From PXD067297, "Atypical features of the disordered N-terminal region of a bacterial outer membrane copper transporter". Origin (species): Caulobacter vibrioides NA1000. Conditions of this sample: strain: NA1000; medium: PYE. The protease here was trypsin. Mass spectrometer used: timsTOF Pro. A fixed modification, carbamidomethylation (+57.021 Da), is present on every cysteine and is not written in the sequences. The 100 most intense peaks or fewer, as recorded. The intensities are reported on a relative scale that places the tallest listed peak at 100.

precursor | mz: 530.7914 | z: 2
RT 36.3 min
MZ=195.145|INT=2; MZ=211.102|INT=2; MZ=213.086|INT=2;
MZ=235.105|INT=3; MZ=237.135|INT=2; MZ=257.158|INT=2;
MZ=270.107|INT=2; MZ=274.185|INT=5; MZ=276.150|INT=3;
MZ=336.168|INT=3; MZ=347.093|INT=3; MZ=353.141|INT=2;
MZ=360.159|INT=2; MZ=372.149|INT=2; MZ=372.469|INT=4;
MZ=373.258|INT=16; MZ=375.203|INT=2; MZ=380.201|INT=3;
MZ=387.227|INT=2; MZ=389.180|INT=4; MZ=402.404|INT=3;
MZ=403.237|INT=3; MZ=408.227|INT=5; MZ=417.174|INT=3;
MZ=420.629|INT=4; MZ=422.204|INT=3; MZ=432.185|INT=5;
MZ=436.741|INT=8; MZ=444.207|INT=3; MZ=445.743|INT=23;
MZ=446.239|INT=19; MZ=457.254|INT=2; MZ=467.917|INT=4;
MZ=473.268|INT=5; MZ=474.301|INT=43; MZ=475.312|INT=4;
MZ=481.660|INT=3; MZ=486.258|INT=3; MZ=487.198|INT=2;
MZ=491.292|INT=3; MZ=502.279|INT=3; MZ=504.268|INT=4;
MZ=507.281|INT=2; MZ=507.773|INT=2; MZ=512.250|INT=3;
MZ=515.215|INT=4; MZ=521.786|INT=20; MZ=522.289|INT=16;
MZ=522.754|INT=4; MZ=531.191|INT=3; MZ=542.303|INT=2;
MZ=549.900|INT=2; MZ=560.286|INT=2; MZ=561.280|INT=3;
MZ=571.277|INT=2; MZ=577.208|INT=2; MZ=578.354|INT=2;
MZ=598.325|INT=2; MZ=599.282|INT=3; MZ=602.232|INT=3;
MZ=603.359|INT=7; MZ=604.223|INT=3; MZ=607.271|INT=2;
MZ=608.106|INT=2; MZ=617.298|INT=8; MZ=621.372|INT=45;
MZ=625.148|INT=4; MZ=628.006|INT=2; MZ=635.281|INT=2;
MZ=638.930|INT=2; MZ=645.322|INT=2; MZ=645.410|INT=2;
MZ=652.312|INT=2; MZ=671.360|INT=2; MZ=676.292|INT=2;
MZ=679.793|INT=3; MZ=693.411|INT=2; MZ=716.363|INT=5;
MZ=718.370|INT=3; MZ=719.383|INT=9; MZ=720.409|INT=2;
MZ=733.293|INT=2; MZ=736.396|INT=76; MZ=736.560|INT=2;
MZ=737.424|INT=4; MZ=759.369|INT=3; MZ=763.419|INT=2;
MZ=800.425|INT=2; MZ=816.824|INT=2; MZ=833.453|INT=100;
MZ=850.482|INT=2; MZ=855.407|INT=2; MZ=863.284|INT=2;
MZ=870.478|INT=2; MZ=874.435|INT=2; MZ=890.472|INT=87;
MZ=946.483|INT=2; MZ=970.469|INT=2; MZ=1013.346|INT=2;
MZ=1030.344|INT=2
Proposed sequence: GLGPDFTVVR, 99%
Formula: C48H77N13O14
Theoretical neutral mass: 1059.5713 Da
Precursor error: -2.9 ppm
Explained intensity: 67%
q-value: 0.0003
Protein match: TonB-dependent receptor (CCNA_00451, A0A0H3C3S0)
Protein positions: 112-121
What each peak is: 274.19 = y2, 373.26 = y3, 474.30 = y4, 621.37 = y5, 736.40 = y6, 833.45 = y7, 890.47 = y8, 445.74 = y8++, 502.28 = y9++, 257.16 = y2-NH3, 603.36 = y5-H2O, 719.38 = y6-NH3, 408.23 = y7-H2O++, 436.74 = y8-H2O++, 422.20 = b5-H2O, 521.79 = precursor-H2O++, 213.09 = int. PD, 270.11 = int. GPD, 417.17 = int. GPDF, 522.29 = precursor-H2O++ 13C